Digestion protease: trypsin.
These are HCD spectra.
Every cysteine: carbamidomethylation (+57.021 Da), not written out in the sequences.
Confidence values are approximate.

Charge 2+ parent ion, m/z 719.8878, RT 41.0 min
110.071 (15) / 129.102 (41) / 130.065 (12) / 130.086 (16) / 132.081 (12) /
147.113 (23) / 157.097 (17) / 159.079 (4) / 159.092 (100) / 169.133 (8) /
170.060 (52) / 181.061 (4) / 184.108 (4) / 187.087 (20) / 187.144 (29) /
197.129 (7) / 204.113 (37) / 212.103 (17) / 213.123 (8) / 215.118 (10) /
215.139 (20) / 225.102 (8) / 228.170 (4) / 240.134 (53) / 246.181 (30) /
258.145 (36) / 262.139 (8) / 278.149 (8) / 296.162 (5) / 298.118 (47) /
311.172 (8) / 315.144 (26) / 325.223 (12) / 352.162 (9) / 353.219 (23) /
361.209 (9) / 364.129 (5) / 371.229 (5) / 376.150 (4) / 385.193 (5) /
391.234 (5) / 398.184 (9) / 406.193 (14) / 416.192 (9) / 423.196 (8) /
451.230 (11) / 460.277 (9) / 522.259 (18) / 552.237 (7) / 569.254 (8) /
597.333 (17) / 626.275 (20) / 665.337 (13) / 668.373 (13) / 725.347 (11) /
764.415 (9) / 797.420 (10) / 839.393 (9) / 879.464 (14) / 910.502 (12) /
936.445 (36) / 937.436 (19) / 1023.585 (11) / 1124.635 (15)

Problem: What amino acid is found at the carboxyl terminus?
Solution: The residue is lysine (K).

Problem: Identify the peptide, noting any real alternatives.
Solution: WQTLIEAHVDVK
Confidence: high, 99%

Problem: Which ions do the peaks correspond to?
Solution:
immonium H	110.071
y1-H2O	129.102
y1-NH3	130.086
y1	147.113
immonium W	159.092
y2-H2O	228.170
y2	246.181
b2-NH3	298.118
b2	315.144
internal HVD	352.162
y3	361.209
b3-H2O	398.184
b3	416.192
internal AHVD	423.196
internal IEAH	451.230
y4	460.277
y5	597.333
y6	668.373
y7	797.420
y8	910.502
y9	1023.585
y10	1124.635

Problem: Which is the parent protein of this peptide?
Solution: Small ribosomal subunit protein eS1z (RPS3AA, Q9CAV0), residues 117 to 128 (other genes whose proteins hold it: 1).

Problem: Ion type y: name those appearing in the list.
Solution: y1, y2, y3, y4, y5, y6, y7, y8, y9 and y10.

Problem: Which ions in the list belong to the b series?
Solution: b2 and b3.

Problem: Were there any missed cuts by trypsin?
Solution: Count: 0.